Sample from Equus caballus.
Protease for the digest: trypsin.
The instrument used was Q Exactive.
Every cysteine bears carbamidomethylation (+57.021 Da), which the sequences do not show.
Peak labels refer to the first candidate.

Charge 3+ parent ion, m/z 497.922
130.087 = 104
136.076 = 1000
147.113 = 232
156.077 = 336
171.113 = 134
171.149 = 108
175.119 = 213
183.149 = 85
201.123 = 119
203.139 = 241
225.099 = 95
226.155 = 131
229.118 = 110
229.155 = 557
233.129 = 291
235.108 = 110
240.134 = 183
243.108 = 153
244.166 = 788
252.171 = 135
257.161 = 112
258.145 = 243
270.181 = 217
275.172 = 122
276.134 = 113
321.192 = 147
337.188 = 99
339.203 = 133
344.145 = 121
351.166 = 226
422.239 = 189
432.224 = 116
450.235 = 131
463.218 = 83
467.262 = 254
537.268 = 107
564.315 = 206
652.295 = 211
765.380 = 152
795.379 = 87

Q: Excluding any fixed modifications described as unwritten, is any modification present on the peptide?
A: Yes. What should be reported: cyclisation to pyroglutamate on the N-terminus.

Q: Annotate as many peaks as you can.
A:
130.087	y1-NH3
136.076	Imm-Y
147.113	y1
201.123	int. LD-CO
229.118	int. LD
240.134	b2
257.161	y2-H2O
258.145	y2-NH3
275.172	y2
276.134	int. FQ
321.192	b3-H2O
339.203	b3
344.145	int. LDD
422.239	y3
450.235	b4-NH3
467.262	b4
537.268	y4
564.315	b5
652.295	y5
765.380	y6

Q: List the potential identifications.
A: {"(pyro)-QKVQPYLDDFQK": "very strong"}

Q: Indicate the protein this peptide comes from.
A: Apolipoprotein A-I (APOA1, A0A9L0RR06), residues 118 to 129.

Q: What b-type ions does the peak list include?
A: b2, b3, b4 and b5.

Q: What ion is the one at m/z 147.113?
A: Ion y1 is the peak at m/z 147.113: the last residue (K), charge 1+.